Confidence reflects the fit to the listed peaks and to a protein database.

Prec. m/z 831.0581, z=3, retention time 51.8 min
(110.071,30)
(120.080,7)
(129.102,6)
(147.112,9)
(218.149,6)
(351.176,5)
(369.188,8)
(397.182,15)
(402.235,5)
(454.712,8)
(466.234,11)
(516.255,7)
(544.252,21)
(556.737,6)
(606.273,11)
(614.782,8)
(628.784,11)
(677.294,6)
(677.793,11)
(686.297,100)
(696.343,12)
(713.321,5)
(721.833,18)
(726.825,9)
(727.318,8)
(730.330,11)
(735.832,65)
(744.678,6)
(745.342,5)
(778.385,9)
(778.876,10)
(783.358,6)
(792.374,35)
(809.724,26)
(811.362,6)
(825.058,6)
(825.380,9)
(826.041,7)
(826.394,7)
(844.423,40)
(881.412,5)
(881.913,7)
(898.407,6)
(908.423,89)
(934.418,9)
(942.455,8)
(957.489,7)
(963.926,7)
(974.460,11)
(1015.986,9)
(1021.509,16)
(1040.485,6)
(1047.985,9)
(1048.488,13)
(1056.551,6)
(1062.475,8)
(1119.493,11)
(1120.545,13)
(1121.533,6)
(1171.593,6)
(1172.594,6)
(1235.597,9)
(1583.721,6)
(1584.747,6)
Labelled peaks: 147.11 y1 | 218.15 y2 | 466.23 y4 | 696.34 y6 | 811.36 y7 | 908.42 y8 | 454.71 y8^2 | 1021.51 y9 | 1235.60 y11 | 881.41 y16^2 | 974.46 y17^2 | 1047.99 y18^2 | 744.68 y19^3 | 397.18 b4 | 544.25 b5 | 730.33 b6 | 934.42 b8 | 1062.48 b9 | 1119.49 b10 | 628.78 b11^2 | 686.30 b12^2 | 735.83 b13^2 | 1583.72 b14 | 792.37 b14^2 | 898.41 b16^2 | 963.93 b17^2 | 129.10 y1-H2O | 402.24 y4-CH4SO | 844.42 y8-CH4SO | 1171.59 y11-CH4SO | 942.46 y17-CH4SO^2 | 1015.99 y18-CH4SO^2 | 677.29 b12-H2O^2 | 677.79 b12-NH3^2 | 726.83 b13-H2O^2 | 727.32 b13-NH3^2 | 783.36 b14-H2O^2 | 369.19 a4 | 516.26 a5 | 809.72 p-CH4SO^3 | 825.06 p-H2O^3 | 825.38 p-NH3^3 | 110.07 imm(H) | 120.08 imm(F) | 881.91 y16^2 13C | 1048.49 y18^2 13C | 1172.59 y11-CH4SO 13C
Match: TGTHFWGFQGHDVIPDMVTM(ox)AK
ID confidence: 98%
Not ruled out: none found
Elemental formula: C112H163N29O32S2; Theoretical neutral mass: 2490.1460 Da; Precursor mass error: +2.6 ppm; Share of listed intensity explained: 84%; Backbone bonds with an ion: 17 of 21; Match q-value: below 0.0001; Order taken from the database: T1-T3, G7-F8, T19-M20

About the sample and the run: The sample was prepared from Scophthalmus maximus. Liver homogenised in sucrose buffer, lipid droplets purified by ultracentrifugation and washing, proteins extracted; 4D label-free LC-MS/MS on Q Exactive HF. Conditions of this sample: material: liver lipid droplets; time: 48 hours post-injection; treatment: PBS injection (control). The digest was prepared with trypsin. Fragmentation was carried out by HCD, with Q Exactive HF as the instrument.